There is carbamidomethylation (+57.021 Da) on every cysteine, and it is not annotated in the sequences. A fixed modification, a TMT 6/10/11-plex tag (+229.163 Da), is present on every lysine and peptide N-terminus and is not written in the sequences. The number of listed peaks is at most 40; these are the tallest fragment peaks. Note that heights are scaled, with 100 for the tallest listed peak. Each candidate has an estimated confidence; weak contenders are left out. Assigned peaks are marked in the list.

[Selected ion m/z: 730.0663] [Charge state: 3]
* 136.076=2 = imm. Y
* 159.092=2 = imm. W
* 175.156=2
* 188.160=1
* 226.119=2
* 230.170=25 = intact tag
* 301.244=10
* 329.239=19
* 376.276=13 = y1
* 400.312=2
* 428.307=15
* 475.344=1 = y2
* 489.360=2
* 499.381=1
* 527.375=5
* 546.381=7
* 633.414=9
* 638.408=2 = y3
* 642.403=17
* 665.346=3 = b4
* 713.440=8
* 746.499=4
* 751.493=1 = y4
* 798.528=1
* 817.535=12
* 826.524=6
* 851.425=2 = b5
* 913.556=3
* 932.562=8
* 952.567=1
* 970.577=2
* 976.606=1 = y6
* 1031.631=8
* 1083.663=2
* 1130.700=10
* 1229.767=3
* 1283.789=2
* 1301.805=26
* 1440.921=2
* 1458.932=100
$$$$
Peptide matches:
* AYSNWPTYPQLYVK (prob. 90%)
Formula: C100[13C]8H156N20[15N]2O26 | Precursor error: +0.0 ppm | Matched intensity: 15% | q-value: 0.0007 | From protein: Glutaredoxin-3 (GLRX3, O76003) | Species: Homo sapiens | Precursor neutral mass: 2187.177 Da | Order not shown by the fragments: A1-N4, P6-Y8, P9-Q10

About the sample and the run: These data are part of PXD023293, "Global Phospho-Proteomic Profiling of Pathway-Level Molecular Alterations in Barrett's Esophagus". Taxonomy: Homo sapiens. Recorded for this sample: material: esophageal biopsy; multiplexed: Barrett's esophagus, paired adjacent normal and non-Barrett's control biopsies. The digestion used trypsin. Acquired on Q Exactive HF-X. Multiply charged fragments may be listed at their singly charged m/z, since the data were charge-deconvoluted.